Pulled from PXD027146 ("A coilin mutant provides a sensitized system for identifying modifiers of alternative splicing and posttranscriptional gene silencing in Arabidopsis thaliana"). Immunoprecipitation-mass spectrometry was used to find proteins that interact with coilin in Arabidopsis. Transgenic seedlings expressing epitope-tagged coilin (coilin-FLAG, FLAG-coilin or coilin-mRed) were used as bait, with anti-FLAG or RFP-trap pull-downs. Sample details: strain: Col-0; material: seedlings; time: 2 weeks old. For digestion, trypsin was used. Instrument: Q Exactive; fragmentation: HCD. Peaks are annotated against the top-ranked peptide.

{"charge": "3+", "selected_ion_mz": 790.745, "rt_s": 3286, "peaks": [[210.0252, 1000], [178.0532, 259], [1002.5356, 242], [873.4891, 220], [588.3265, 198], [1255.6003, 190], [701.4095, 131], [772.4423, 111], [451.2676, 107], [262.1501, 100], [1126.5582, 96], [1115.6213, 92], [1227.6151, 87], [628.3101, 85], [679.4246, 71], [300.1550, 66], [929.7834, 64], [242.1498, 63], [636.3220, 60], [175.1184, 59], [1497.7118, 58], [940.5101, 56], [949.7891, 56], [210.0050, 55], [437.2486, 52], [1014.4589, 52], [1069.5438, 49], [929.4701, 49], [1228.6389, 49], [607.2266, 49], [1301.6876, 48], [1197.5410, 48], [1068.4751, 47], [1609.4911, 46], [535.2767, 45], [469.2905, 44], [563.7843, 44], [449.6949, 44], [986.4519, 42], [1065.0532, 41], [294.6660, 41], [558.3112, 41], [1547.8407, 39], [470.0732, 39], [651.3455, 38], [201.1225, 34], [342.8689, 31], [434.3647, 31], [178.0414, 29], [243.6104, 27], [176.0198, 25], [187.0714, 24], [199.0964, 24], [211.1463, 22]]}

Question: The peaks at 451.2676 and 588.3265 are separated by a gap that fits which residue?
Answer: They sit 137.0589 apart, and that matches histidine (H) (residue mass 137.0589).

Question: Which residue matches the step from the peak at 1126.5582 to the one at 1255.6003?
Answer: The interval measures 129.0421 and matches glutamate (E), residue mass 129.0426.

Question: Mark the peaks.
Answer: {"y1": 175.1184, "y3": 451.2676, "y4": 588.3265, "y4^2": 294.6660, "y5": 701.4095, "y6": 772.4423, "y7": 873.4891, "y7^2": 437.2486, "y8": 1002.5356, "y9": 1115.6213, "y9^2": 558.3112, "y11": 1301.6876, "y11^2": 651.3455, "y18^2": 1065.0532, "b2": 242.1498, "b4": 469.2905, "b6": 679.4246, "b8": 940.5101, "b9": 1069.5438, "b9^2": 535.2767, "b10": 1126.5582, "b10^2": 563.7843, "b11": 1255.6003, "b11^2": 628.3101, "b13": 1497.7118, "y10-17": 1227.6151, "internal EG": 187.0714, "internal GEL": 300.1550}

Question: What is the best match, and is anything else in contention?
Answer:
1. IQARPLTC(+57.02)EGELETAIHYLR, 0.99

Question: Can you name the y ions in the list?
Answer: y1, y3, y4, y5, y6, y7, y8, y9, y11 and y18.

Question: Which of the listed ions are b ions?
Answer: b2, b4, b6, b8, b9, b10, b11 and b13.

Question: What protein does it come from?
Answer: F18O14.25 (Q9LN45), residues 128 to 147; it is shared, with other genes numbering 3.